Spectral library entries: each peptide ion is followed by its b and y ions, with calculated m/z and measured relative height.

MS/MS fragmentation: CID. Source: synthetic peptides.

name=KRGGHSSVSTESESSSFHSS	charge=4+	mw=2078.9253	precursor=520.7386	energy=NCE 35
MZ | rel. int. | ion
326.140 | 34 | y6^2
330.141 | 34 | y3
369.656 | 172 | y7^2
376.191 | 34 | b11^3
399.246 | 34 | b4
405.222 | 103 | b8^2
448.738 | 517 | b9^2
477.209 | 1000 | y4
499.262 | 69 | b10^2
506.238 | 241 | b15^3
535.248 | 172 | b16^3
564.241 | 724 | y5
584.271 | 34 | b17^3
607.300 | 310 | b12^2
629.958 | 276 | b18^3
651.273 | 724 | y6
658.968 | 69 | b19^3
671.821 | 414 | b13^2
715.337 | 103 | b14^2
738.305 | 241 | y7
$$$$

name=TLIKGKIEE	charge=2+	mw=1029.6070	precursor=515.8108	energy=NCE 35
MZ | rel. int. | ion
148.060 | 10 | y1
215.139 | 640 | b2
228.663 | 40 | b4^2
259.645 | 20 | y4^2
277.103 | 40 | y2
328.223 | 120 | b3
352.203 | 60 | y6^2
377.763 | 20 | b7^2
390.187 | 60 | y3
408.745 | 1000 | y7^2
442.284 | 330 | b8^2
456.318 | 110 | b4
465.287 | 270 | y8^2
575.304 | 930 | y5
641.434 | 130 | b6
703.398 | 960 | y6
754.519 | 230 | b7
816.483 | 1000 | y7
883.561 | 120 | b8
$$$$

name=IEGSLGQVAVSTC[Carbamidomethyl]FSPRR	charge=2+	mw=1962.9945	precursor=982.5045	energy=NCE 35
MZ | rel. int. | ion
428.273 | 20 | y3
555.280 | 10 | y9^2
590.798 | 20 | y10^2
640.332 | 30 | y11^2
662.373 | 10 | y5
685.352 | 20 | b7
704.362 | 20 | y12^2
732.872 | 70 | y13^2
784.420 | 20 | b8
789.414 | 40 | y14^2
822.404 | 30 | y6
832.930 | 30 | y15^2
855.457 | 30 | b9
861.441 | 1000 | y16^2
895.449 | 20 | b17^2
923.452 | 30 | y7
925.963 | 80 | y17^2
954.525 | 110 | b10
1010.484 | 60 | y8
1109.552 | 40 | y9
1180.589 | 60 | y10
1279.658 | 40 | y11
1302.636 | 10 | b13
1464.738 | 20 | y13
1789.890 | 100 | b17
$$$$

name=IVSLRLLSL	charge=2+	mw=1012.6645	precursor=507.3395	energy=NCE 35
MZ | rel. int. | ion
213.160 | 300 | b2
219.134 | 400 | y2
300.192 | 30 | b3
332.218 | 30 | y3
341.734 | 20 | b6^2
398.276 | 40 | b7^2
401.263 | 30 | y7^2
413.276 | 20 | b4
441.792 | 350 | b8^2
445.302 | 50 | y4
450.797 | 70 | y8^2
569.377 | 60 | b5
601.403 | 70 | y5
682.461 | 50 | b6
714.487 | 40 | y6
795.545 | 740 | b7
801.519 | 1000 | y7
882.577 | 120 | b8
900.588 | 30 | y8
$$$$